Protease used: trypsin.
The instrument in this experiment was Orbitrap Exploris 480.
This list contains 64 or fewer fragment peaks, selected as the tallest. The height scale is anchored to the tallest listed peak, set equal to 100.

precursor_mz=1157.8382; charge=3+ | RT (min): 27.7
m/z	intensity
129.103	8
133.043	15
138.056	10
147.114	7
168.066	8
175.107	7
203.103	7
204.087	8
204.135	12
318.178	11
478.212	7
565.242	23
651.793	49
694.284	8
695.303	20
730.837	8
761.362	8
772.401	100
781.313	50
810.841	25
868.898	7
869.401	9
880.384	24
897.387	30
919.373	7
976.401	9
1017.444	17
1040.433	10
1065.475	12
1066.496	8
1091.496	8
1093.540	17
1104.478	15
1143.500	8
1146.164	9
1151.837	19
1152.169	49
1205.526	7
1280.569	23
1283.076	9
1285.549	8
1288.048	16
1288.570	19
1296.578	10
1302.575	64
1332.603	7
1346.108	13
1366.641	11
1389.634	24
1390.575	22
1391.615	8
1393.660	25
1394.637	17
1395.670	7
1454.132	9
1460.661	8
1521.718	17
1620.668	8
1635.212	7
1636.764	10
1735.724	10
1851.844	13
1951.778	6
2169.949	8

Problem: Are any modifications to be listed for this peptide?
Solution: Yes, it carries carbamidomethylation on C3, carbamidomethylation on C17 and carbamidomethylation on C28.

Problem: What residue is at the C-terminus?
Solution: K, lysine.

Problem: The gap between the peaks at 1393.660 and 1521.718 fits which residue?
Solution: The gap equals 128.058 and corresponds to glutamine (Q), which has a residue mass of 128.059.

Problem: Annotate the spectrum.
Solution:
mz,ion
147.114,y(1)
204.135,y(2)
318.178,y(3)
478.212,y(4)
565.242,y(5)
694.284,y(6)
781.313,y(7)
880.384,y(8)
1017.444,y(9)
1104.478,y(10)
1205.526,y(11)
1302.575,y(12)
651.793,y(12)^2+
695.303,y(13)^2+
1460.661,y(14)
730.837,y(14)^2+
1620.668,y(15)
810.841,y(15)^2+
1735.724,y(16)
1288.048,y(24)^2+
1635.212,y(29)^2+
203.103,b(2)
897.387,b(7)
1065.475,b(9)
1280.569,b(11)
1393.660,b(12)
1521.718,b(13)
761.362,b(13)^2+
868.898,b(15)^2+
1851.844,b(16)
2169.949,b(19)
1296.578,b(23)^2+
1346.108,b(24)^2+
1389.634,b(25)^2+
1454.132,b(26)^2+
129.103,y(1)-H2O
1285.549,y(12)-NH3
175.107,a(2)
869.401,a(7)
1151.837,p-H2O^3+
1152.169,p-NH3^3+
133.043,imm C(cam)

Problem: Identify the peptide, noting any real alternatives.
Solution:
* TTC(+57.02)SYQRPASQIQNTDC(+57.02)ASPTSHVSESC(+57.02)NGK (99%)

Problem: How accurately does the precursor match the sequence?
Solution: The theoretical m/z is 1157.8368, which gives an error of +1.2 ppm.